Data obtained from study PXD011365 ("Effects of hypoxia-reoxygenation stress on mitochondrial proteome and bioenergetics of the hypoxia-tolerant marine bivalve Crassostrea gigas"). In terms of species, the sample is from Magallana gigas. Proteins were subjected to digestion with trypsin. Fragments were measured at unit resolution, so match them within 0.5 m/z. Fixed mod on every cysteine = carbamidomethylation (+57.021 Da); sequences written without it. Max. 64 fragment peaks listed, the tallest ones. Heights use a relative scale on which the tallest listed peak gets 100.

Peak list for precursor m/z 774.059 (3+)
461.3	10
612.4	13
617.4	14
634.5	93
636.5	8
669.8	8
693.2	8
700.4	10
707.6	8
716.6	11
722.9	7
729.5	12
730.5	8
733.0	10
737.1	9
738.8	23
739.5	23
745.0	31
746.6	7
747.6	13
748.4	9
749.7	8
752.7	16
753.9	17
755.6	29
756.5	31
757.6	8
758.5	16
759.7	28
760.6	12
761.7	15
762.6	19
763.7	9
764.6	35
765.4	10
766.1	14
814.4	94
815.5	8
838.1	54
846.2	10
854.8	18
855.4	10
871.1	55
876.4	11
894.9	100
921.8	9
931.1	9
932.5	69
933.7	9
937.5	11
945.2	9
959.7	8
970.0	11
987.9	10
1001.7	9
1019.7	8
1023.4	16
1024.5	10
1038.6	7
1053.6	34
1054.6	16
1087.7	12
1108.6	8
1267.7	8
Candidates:
  KVIISAPSADAPM(+15.99)FVCGVNAEK: 0.99
Mods: oxidation on M13
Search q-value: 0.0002
Observed mass: 2319.155 Da
Order not fixed by the main ion series: K1-A6, P7-D10, P12-F14, V15-C16, G17-V18, A20-K22
Peak annotations:
- 461.3: y4
- 612.4: b6
- 617.4: y6
- 634.5: y11(2+)
- 669.8: y12(2+)
- 722.9: b14(2+)
- 854.8: y16(2+)
- 876.4: y8
- 987.9: b19(2+)
- 1023.4: y9 or b20(2+)
- 1053.6: b11
- 1054.6: b11 iso1
- 1087.7: b21(2+) or y21-18(2+)
- 1267.7: y11